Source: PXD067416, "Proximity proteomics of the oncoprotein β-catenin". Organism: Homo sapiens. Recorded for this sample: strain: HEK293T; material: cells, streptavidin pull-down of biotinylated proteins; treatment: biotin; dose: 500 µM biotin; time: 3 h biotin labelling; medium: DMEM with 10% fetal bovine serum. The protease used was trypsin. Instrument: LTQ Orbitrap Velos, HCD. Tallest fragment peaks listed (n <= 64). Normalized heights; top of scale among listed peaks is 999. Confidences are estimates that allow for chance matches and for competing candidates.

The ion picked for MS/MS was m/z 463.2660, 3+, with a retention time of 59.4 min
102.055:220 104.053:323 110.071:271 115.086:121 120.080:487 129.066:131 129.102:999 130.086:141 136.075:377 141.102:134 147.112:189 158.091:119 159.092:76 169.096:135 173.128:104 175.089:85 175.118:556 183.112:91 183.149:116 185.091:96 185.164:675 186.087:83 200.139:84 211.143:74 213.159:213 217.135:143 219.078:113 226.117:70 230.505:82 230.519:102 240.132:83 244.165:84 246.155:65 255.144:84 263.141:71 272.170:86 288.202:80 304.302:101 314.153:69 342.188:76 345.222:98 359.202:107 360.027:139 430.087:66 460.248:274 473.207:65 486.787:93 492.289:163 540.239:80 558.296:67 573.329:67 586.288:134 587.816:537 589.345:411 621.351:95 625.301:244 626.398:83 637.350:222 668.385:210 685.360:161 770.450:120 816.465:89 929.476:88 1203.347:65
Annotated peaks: 185.164 (a2); 175.118 (y1); 587.816 (y10^2); 120.080 (Imm-F); 589.345 (y5); 637.350 (y11^2); 213.159 (b2); 492.289 (y4); 685.360 (b6); 158.091 (y1-17); 345.222 (y3); 486.787 (y8^2); 816.465 (y7); 246.155 (y2); 473.207 (internal-SDRN)
ID: IVSDRNLPFVAR with an M+1 precursor [strong, 90%]
PTMs: none | Molecular formula: C62H103N19O17 | Monoisotopic mass: 1385.7779 Da | Matched intensity: 36% | Backbone bonds with an ion: 10 of 11 | Measured neutral mass: 1386.776 Da (M+1 peak)